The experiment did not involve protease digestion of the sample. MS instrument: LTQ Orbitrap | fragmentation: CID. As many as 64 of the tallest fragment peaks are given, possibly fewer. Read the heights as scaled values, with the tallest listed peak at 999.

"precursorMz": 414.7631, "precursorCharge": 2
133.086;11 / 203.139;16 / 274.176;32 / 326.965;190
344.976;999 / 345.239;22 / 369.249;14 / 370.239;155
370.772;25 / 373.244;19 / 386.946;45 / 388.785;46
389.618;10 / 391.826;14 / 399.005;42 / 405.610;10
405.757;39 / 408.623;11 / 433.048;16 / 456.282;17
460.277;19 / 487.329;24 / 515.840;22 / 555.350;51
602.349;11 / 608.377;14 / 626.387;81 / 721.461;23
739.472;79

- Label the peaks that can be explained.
  626.387 = b7, 739.472 = b8, 555.350 = b6, 405.757 = p-H2O^2, 274.176 = y3, 721.461 = b8-H2O, 460.277 = y5, 373.244 = y4, 456.282 = b5, 203.139 = y2, 369.249 = b4, 608.377 = b7-H2O, 602.349 = y7

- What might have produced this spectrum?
  LLAASVALA
Certainty: 0.99
Not ruled out: -

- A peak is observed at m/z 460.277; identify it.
  That's y5 at m/z 460.277, in other words the last 5 residues (SVALA), charge 1+.